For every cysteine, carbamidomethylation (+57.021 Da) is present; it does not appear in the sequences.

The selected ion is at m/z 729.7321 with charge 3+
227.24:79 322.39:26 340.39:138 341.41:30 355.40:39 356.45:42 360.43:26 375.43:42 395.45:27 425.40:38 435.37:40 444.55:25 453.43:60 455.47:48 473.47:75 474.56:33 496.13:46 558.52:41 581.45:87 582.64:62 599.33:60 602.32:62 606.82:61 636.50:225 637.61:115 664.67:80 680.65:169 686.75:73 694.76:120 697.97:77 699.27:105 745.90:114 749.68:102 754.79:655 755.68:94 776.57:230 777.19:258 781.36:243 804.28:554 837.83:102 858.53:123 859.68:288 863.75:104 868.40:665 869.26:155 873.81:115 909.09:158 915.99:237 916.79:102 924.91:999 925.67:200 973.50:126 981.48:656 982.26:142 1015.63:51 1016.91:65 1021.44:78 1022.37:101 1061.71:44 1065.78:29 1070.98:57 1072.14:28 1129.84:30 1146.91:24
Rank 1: [Acetyl]-LAILQVGNRDDSNLYINVK (confidence 0.80)
Peak labels: b2 227.24; b3-H2O 322.39; b3 340.39; y3 360.43; y6²⁺ 375.43; b4-H2O 435.37; b4 453.43; y4-H2O 455.47; y4 473.47; b5 581.45; y5 636.50; y5+i 637.61; b6 680.65; y6 749.68; y13²⁺ 754.79; b14²⁺ 776.57; y14²⁺ 804.28; y7 863.75; y15²⁺ 868.40; y16²⁺ 924.91; y17²⁺ 981.48; y18²⁺ 1016.91; b18²⁺ 1021.44; y9 1065.78

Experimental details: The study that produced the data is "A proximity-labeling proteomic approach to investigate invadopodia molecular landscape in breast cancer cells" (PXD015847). The sample comes from Homo sapiens. Conditions of this sample: strain: MDA-MB-231; material: cells; extract: avidin pulldown of biotinylated proteins. The sample was digested using trypsin. The instrument in this experiment was LTQ Orbitrap Velos. Fragments were measured at unit resolution, so match them within 0.5 m/z.